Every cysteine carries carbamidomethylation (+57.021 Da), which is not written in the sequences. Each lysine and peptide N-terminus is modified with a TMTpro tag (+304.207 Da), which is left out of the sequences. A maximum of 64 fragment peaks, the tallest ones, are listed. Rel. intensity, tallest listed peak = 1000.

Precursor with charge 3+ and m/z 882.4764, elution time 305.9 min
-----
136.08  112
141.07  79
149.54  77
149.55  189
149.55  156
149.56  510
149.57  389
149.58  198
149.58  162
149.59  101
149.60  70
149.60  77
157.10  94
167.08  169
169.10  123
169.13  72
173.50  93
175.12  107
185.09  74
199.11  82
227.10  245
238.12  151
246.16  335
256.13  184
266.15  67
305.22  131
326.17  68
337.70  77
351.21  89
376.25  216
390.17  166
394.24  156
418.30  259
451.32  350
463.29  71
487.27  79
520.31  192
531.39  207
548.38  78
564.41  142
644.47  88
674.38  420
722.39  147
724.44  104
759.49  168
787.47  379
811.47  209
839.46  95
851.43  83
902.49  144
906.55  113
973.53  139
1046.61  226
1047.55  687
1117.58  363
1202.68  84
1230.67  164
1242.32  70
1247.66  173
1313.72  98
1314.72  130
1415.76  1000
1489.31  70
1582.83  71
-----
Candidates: {"ASGPGLN[+0.9840]ASGIPASLPVEFTIDAR": "99%"}
Chemical formula: C111[13C]7H190N28[15N]2O38
Theoretical neutral mass: 2644.4033 Da
Error: +1.5 ppm
Explained intensity: 47%
Bond coverage: 15 of 23
Protein: Filamin-C (Flnc, Q8VHX6)
Location: 1545-1568
Organism: Mus musculus
Precursor neutral mass: 2644.407 Da
Order not fixed by the main ion series: P4-G5, S9-G10, P12-A13, S14-L15, P16-V17, F19-D22
Marked peaks:
y13 1415.76
y9 1047.55
b5 674.38
b6 787.47
b10 1117.58
y2 246.16
b1 376.25
b3 520.31
int. PAS 256.13
y11 1247.66
b11 1230.67
int. PAS-H2O 238.12
y6 722.39
b7 902.49
b8 973.53
whole tag 305.22
int. PA 169.10
y1 175.12
a11 1202.68
y7 851.43
b2 463.29
int. PVE 326.17

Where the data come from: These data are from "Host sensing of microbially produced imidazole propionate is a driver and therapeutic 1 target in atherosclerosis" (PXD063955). The sample is from Mus musculus. The study tests whether the microbial metabolite imidazole propionate (ImP) drives atherosclerosis through the imidazoline-1 receptor in myeloid cells. Mouse bone marrow-derived macrophages and embryonic fibroblasts were treated in vitro with or without ImP (10 µM), with or without the receptor antagonist AGN192403, for 3 h, then analysed by proteomics and phosphoproteomics. For digestion, trypsin was used. Instrument used: Orbitrap Fusion. Fragmentation used: HCD.